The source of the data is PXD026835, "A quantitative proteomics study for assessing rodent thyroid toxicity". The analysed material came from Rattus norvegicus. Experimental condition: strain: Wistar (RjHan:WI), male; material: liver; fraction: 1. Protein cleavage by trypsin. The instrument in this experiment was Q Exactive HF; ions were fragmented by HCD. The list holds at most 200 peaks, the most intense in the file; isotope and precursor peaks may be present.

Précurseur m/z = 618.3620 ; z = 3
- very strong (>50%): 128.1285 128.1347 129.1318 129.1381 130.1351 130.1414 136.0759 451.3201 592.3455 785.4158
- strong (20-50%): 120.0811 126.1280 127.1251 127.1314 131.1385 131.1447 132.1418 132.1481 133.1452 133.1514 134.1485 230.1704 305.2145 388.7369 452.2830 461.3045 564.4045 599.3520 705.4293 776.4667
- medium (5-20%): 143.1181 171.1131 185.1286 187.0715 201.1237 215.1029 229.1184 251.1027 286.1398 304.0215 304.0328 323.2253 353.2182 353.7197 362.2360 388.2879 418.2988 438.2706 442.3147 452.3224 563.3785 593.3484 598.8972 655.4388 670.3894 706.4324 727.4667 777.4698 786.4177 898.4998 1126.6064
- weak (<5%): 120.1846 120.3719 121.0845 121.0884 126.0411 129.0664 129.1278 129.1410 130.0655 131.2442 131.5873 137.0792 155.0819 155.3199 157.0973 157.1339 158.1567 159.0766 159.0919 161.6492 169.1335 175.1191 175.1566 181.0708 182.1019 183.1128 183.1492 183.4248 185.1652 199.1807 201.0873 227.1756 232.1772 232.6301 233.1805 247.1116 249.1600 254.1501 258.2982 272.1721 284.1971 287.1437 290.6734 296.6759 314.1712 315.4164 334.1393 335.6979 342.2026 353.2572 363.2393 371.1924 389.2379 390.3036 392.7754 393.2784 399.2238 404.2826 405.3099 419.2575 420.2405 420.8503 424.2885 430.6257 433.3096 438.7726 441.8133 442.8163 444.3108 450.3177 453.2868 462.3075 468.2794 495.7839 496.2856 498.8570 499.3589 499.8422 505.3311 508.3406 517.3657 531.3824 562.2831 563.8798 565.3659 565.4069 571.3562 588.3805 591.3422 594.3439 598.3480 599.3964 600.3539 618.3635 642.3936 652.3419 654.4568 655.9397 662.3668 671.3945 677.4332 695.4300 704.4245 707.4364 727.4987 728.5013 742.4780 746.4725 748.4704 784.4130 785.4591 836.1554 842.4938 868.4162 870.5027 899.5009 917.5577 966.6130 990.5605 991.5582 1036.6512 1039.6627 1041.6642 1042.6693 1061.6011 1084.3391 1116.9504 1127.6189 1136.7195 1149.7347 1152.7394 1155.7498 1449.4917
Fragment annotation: 785.42 -> b4; 128.13 -> reporter; 129.13 -> reporter; 451.32 -> y1; 130.14 -> reporter; 129.14 -> reporter; 592.35 -> y7(2+); 130.14 -> reporter; 128.13 -> reporter; 136.08 -> imm(Y); 127.13 -> reporter; 131.14 -> reporter; 132.15 -> reporter; 133.15 -> reporter; 134.15 -> reporter; 132.14 -> reporter; 120.08 -> imm(F); 564.40 -> y2; 133.15 -> reporter; 126.13 -> reporter; 452.28 -> b1; 599.35 -> b2; 131.14 -> reporter; 127.13 -> reporter; 305.21 -> cleaved tag; 898.50 -> b5; 786.42 -> b4 isotope; 670.39 -> b3; 187.07 -> int. AD; 452.32 -> y1 isotope; 1126.61 -> b7; 201.12 -> int. DL-CO; 229.12 -> int. DL; 727.47 -> y3; 600.35 -> b2 isotope; 424.29 -> a1; 199.18 -> int. LL-CO; 842.49 -> y4; 433.31 -> y1-H2O; 899.50 -> b5 isotope; 571.36 -> a2; 453.29 -> b1 isotope; 137.08 -> imm(Y) isotope; 334.14 -> int. FAD; 227.18 -> int. LL; 565.41 -> y2 isotope; 342.20 -> int. DLL; 129.14 -> reporter; 159.08 -> int. AD-CO; 671.39 -> b3 isotope; 870.50 -> a5; 618.36 -> parent(3+); 1127.62 -> b7 isotope; 121.08 -> imm(F) isotope; 129.13 -> reporter; 642.39 -> a3
Possible peptides:
* (+304.21)-FFADLLDYIK(+304.21) (confidence 99%)
PTMs: a TMTpro tag on the N-terminus and a TMTpro tag on K10
Chemical formula: C78[13C]14H139N13[15N]4O22
Mass error: +0.5 ppm
Bond coverage: 9 of 9
Measured neutral mass: 1852.064 Da